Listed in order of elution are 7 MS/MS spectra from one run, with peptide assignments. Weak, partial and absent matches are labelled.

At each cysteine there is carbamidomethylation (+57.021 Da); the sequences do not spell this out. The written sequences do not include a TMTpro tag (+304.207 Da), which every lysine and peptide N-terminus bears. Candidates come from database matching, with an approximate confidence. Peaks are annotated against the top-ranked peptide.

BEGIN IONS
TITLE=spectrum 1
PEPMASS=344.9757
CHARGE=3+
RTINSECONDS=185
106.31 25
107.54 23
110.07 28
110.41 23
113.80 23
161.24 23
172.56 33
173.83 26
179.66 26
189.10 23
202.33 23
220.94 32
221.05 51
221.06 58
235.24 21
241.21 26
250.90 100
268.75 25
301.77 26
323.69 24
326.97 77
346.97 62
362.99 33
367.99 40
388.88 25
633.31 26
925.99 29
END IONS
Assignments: none made
Proposed peptide: no peptide assigned
Observed mass: 1031.905 Da

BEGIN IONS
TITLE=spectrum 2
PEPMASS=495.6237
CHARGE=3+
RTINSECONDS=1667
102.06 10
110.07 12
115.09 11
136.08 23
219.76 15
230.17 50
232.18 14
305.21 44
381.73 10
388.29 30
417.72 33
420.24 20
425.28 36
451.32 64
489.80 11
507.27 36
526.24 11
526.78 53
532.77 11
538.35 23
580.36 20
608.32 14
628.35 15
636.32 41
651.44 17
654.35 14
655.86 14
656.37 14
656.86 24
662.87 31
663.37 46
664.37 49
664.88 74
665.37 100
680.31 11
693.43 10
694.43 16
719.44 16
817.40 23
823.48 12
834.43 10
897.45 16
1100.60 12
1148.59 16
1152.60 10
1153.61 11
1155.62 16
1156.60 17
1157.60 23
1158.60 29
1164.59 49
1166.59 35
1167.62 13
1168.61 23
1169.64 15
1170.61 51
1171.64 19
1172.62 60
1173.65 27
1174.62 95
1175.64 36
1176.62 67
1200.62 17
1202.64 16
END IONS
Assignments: y1 +K 451.32, y2 +E 580.36, y4++ +IR 425.28, y5++ +E 489.80, b2 +SD 507.27, b3 +E 636.32, y3-NH3 719.44, a3 608.32, imm E 102.06, cleaved tag 305.21
Proposed peptide: SDEIREK
Match confidence: 0.45
Alternative assignments: n/a
Observed mass: 1483.849 Da

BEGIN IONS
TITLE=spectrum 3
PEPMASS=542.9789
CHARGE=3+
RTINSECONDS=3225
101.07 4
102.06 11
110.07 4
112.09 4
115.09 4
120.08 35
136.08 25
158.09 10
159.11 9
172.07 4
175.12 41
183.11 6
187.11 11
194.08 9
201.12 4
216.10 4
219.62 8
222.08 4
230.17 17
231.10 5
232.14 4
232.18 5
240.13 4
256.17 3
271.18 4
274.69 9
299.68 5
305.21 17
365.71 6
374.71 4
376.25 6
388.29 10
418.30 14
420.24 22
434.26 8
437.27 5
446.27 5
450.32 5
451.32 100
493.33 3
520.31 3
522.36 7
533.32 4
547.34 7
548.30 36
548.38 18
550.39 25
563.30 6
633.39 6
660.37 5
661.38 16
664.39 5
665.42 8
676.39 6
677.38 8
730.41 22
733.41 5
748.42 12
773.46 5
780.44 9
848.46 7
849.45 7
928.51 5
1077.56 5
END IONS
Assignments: y1 +K 451.32, y2 +P 548.38, y2++ 274.69, b1 +D 420.24, b2 +Q 548.30, b4 +TV 748.42, b4-H2O 730.41, a2 520.31, imm Q 101.07, imm E 102.06, cleaved tag 305.21
Proposed peptide: DQTVTETPK
Match confidence: 0.85
Alternative assignments: n/a
Monoisotopic mass: 1625.9121 Da; Observed mass: 1625.915 Da

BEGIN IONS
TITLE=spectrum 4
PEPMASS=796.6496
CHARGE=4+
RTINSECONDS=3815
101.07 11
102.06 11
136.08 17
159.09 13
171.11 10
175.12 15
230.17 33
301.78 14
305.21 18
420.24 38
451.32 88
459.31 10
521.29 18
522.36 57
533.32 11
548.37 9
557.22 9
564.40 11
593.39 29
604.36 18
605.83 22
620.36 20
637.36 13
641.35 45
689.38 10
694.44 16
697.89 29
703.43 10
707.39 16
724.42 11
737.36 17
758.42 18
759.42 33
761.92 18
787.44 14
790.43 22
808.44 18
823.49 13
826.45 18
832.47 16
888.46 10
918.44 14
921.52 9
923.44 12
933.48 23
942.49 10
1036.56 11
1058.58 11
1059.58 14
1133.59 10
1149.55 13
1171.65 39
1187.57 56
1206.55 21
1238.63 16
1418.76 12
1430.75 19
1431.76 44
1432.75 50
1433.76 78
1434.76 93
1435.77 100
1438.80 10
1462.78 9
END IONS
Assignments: y1 +K 451.32, y2 +A 522.36, y3 +A 593.39, y4 +T 694.44, y16++ 923.44, b2 +TD 521.29, b3 +V 620.36, b4 +S 707.39, b5 +T 808.44, b6 +L 921.52, b7 +D 1036.56, b4-H2O 689.38, b5-H2O 790.43, imm E 102.06, cleaved tag 305.21
Proposed peptide: TDVSTLDSDVSSSSNGVSEADMTAAK picked at isotope +1
Match confidence: 0.90
Alternative assignments: n/a
Monoisotopic mass: 3181.5429 Da; Observed mass: 3182.569 Da (M+1 peak)

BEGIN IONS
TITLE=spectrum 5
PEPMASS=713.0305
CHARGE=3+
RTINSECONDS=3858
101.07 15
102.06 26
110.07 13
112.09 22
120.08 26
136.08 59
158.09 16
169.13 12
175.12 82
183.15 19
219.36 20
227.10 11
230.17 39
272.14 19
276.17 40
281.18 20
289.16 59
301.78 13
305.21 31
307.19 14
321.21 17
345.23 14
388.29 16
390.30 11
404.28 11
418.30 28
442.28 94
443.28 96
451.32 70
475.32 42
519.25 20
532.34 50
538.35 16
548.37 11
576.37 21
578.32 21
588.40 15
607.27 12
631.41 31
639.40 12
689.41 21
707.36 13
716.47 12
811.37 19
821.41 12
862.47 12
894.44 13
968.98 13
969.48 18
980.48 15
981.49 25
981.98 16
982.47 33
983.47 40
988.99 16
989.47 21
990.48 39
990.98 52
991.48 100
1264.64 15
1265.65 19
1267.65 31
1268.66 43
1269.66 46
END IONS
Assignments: none made
Proposed peptide: unidentified
Observed mass: 2136.070 Da

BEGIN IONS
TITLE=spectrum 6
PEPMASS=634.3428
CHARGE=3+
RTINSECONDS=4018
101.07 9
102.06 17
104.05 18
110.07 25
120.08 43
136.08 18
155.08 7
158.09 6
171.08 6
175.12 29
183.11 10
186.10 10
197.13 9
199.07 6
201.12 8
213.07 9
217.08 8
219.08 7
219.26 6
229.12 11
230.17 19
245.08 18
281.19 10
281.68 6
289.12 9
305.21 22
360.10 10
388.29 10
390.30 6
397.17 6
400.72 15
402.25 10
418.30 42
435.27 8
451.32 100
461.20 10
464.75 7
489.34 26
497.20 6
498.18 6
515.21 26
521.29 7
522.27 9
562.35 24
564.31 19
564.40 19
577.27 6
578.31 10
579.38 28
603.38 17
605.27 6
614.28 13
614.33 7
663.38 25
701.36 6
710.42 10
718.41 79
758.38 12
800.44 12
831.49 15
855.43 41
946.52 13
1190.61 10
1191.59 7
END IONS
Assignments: none made
Proposed peptide: no peptide assigned
Observed mass: 1900.007 Da

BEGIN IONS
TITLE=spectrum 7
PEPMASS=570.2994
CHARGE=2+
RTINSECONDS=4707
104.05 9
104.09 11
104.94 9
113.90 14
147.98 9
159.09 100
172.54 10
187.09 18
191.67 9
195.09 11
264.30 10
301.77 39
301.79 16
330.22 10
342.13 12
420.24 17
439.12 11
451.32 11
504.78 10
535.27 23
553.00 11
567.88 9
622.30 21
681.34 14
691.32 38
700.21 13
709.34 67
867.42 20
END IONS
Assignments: none made
Proposed peptide: unidentified
Observed mass: 1138.584 Da

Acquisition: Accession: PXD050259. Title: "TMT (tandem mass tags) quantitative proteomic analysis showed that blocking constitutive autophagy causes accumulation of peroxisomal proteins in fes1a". Organism(s): Arabidopsis thaliana. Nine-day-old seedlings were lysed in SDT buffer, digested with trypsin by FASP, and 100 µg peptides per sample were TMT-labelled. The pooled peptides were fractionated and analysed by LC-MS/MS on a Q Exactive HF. The sample: material: seedlings; medium: MS solid medium. Digested with trypsin. Spectra from Q Exactive HF, fragmentation method HCD.